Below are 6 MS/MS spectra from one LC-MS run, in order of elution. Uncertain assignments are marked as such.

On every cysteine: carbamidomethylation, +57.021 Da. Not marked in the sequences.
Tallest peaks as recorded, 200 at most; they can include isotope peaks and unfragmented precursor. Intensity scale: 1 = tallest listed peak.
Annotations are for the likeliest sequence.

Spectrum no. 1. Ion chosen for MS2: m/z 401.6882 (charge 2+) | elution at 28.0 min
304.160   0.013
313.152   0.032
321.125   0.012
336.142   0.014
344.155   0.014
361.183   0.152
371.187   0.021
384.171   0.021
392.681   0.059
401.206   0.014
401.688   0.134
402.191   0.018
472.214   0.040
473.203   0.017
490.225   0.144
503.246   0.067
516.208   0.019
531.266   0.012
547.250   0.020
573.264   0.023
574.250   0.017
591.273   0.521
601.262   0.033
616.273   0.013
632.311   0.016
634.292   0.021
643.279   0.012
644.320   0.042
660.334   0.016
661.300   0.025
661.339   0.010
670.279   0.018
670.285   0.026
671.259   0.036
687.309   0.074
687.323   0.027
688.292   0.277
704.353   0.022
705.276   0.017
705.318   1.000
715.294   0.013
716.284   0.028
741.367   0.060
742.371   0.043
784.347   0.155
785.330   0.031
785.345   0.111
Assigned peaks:
ion	m/z
y2 +ER	304.160
y3 +G	361.183
y4 +E	490.225
y5 +T	591.273
y6 +N	705.318
b3 +PNT	313.152
y3-NH3	344.155
y4-H2O	472.214
y4-NH3	473.203
y5-H2O	573.264
y5-NH3	574.250
y6-H2O	687.309
y6-NH3	688.292
prec-H2O^2	392.681
prec^2	401.688
prec^2 isotope	402.191
Putative peptide: PNTEGER
ID confidence: 99%
Theoretical neutral mass: 801.3617 Da; Precursor neutral mass: 801.362 Da; Specificity: one end was not made by the enzyme

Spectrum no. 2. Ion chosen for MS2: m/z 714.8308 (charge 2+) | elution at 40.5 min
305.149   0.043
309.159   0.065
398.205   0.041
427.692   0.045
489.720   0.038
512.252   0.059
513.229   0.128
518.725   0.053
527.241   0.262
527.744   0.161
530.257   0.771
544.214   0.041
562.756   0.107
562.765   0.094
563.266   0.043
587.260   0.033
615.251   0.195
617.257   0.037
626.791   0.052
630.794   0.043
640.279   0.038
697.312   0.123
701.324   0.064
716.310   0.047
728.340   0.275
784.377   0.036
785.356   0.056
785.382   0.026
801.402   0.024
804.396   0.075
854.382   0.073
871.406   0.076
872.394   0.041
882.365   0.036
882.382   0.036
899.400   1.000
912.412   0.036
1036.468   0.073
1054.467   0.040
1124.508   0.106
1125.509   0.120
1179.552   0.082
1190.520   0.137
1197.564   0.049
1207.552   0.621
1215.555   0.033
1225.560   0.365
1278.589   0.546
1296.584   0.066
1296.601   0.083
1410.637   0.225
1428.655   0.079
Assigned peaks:
ion	m/z
y3 +TAN	305.149
y6 +PGA	530.257
y8 +GN	701.324
b4	544.214
b5 +A	615.251
b6 +L	728.340
b7 +G	785.356
b8 +N	899.400
b10^2 +PG	527.241
b11 +A	1124.508
b11^2	562.756
b12 +T	1225.560
b13 +A	1296.601
y6-H2O	512.252
y6-NH3	513.229
b8-NH3	882.382
b9-H2O^2	489.720
b10-NH3^2	518.725
b12-H2O	1207.552
b13-H2O	1278.589
a5	587.260
a8	871.406
a12	1197.564
prec	1428.655
internal-PGATA	398.205
b10^2 isotope	527.744
b11 isotope	1125.509
Putative peptide: DYQHALGNPGATAN
ID confidence: 99%
Theoretical neutral mass: 1427.6430 Da; Precursor neutral mass: 1427.647 Da; Specificity: one end was not made by the enzyme

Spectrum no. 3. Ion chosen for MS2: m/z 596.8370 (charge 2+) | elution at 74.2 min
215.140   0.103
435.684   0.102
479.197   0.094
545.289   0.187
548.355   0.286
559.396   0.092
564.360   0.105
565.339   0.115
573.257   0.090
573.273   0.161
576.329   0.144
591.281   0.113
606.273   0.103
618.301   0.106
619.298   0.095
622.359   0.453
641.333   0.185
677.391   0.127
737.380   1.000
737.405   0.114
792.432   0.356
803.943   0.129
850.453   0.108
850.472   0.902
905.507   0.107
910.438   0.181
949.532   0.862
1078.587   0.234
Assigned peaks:
ion	m/z
y5	565.339
y6 +G	622.359
y7 +D	737.380
y8 +I	850.472
y9 +V	949.532
y10 +E	1078.587
a2	215.140
Putative peptide: LEVIDGFASLK picked at isotope +1
ID confidence: 99%
Theoretical neutral mass: 1190.6547 Da; Precursor neutral mass: 1191.659 Da (M+1 peak)

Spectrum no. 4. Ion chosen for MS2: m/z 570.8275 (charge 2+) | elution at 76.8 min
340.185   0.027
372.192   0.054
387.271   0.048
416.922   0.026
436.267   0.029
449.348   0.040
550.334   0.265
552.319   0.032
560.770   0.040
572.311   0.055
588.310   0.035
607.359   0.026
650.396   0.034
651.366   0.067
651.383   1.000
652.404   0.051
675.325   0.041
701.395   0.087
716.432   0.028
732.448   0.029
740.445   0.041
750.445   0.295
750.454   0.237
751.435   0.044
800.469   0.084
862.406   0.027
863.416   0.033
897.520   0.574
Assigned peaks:
ion	m/z
y3 +VLR	387.271
y4 +Y	550.334
y5 +T	651.383
y6 +V	750.454
y7 +F	897.520
y6-H2O	732.448
b3-H2O	372.192
Putative peptide: EIFVTYVLR picked at isotope +1
ID confidence: 99%
Theoretical neutral mass: 1138.6386 Da; Precursor neutral mass: 1139.640 Da (M+1 peak)

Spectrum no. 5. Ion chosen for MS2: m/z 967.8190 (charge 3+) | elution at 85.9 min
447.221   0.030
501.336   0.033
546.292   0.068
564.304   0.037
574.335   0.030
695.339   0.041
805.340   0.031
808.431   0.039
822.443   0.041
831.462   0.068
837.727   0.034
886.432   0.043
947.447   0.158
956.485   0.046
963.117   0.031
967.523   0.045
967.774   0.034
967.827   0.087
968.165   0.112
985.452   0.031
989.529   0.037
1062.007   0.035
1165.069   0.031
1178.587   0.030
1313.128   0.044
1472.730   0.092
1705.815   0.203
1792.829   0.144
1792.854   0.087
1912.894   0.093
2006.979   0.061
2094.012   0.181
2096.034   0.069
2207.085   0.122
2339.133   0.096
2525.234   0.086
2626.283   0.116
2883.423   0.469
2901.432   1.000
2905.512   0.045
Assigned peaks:
ion	m/z
y5	574.335
y8 +SGI	831.462
y10 +GT	989.529
y16	1705.815
y17 +S	1792.854
y18^2 +T	947.447
y19 +L	2006.979
y20 +S	2094.012
y21 +L	2207.085
y25^2	1313.128
b5	564.304
b6 +M	695.339
b7 +L	808.431
b17	1912.894
b4-H2O	447.221
b5-H2O	546.292
b24-H2O	2525.234
prec	2901.432
Putative peptide: IYTSVMLSLTSPNPEEQGTSGITNALR, carrying a sodium ion in place of a proton (+21.982 Da) at an undetermined site
ID confidence: 40%
Other possibilities: other 60%
Precursor neutral mass: 2900.435 Da

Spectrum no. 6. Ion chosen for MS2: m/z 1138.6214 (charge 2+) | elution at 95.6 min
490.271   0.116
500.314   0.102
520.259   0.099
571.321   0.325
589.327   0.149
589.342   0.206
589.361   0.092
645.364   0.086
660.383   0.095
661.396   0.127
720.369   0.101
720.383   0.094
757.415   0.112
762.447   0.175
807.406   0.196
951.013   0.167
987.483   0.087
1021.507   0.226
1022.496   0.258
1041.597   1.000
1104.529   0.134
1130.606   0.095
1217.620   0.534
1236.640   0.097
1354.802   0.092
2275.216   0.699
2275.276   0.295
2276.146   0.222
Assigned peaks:
ion	m/z
y5	589.361
y6 +A	660.383
y11	1041.597
y14 +VTI	1354.802
b5	490.271
b6 +V	589.327
b7 +M	720.369
b8 +S	807.406
b10 +DV	1021.507
b6-H2O	571.321
b11-H2O	1104.529
b12-H2O	1217.620
Putative peptide: GAIFTVMSDVTIPAGGVATIDIK
ID confidence: 90%
Theoretical neutral mass: 2275.2134 Da; Precursor neutral mass: 2275.228 Da; Specificity: one end was not made by the enzyme

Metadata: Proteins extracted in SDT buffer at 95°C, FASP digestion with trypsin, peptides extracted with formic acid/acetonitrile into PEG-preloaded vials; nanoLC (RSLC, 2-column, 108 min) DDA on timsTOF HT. The peptides come from proteins digested with trypsin. MS used: timsTOF HT.